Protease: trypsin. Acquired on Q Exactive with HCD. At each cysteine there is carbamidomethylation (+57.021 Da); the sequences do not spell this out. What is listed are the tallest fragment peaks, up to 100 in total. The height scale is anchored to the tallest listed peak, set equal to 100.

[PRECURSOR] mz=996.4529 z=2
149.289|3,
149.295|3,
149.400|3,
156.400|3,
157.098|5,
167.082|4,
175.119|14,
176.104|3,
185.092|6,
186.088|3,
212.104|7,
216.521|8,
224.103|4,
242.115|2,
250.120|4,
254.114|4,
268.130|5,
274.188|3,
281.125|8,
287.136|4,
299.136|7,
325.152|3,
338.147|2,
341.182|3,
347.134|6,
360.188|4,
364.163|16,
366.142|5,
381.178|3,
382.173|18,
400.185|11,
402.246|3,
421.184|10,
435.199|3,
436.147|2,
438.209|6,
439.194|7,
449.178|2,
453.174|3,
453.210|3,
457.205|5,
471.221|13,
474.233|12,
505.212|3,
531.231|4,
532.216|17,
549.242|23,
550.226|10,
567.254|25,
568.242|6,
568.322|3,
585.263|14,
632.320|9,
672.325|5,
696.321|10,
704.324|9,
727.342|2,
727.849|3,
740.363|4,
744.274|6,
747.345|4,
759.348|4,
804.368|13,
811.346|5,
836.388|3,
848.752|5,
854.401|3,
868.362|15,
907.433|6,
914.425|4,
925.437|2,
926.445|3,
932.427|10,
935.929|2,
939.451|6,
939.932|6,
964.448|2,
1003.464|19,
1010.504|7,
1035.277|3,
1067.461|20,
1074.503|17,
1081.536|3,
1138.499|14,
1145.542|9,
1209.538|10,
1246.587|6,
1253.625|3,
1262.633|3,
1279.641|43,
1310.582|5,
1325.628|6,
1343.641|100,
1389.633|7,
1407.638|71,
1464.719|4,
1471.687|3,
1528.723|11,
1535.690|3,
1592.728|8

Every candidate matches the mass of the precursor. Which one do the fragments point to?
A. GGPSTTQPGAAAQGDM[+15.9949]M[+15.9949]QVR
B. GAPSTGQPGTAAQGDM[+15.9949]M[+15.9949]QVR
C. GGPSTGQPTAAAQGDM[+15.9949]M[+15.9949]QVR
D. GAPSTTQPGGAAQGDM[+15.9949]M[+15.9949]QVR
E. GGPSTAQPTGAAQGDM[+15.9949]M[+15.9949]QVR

The answer is C. b and y ion matches: 15 for A, 12 for B, 21 for C, 12 for D and 15 for E.

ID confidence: 99%
Peak annotations: 175.119 (y(1)+) | 212.104 (b(3)+) | 224.103 (internal GPS-H2O) | 242.115 (internal GPS) | 274.188 (y(2)+) | 281.125 (b(4)-H2O+) | 287.136 (internal TGQ) | 299.136 (b(4)+) | 341.182 (internal PTAA) | 382.173 (b(5)-H2O+) | 400.185 (b(5)+) | 402.246 (y(3)+) | 439.194 (b(6)-H2O+) | 457.205 (b(6)+) | 471.221 (internal PSTGQ) | 567.254 (b(7)-H2O+) | 568.242 (b(7)-NH3+) | 585.263 (b(7)+) | 632.320 (y(5)-CH4SO+) | 672.325 (y(13)-CH4SO++) | 696.321 (y(5)+) | 704.324 (y(13)++) | 747.345 (y(6)-CH4SO+) | 759.348 (y(14)-H2O++) | 804.368 (y(7)-CH4SO+) | 811.346 (y(6)+) | 836.388 (b(10)-H2O+) | 854.401 (b(10)+) | 868.362 (y(7)+) | 907.433 (b(11)-H2O+) | 925.437 (b(11)+) | 932.427 (y(8)-CH4SO+) | 964.448 (parent-CH4SO++) | 1003.464 (y(9)-CH4SO+) | 1067.461 (y(9)+) | 1074.503 (y(10)-CH4SO+) | 1138.499 (y(10)+) | 1145.542 (y(11)-CH4SO+) | 1209.538 (y(11)+) | 1246.587 (y(12)-CH4SO+) | 1310.582 (y(12)+) | 1343.641 (y(13)-CH4SO+) | 1389.633 (y(13)-H2O+) | 1407.638 (y(13)+) | 1528.723 (y(15)-CH4SO+) | 1535.690 (y(14)+) | 1592.728 (y(15)+)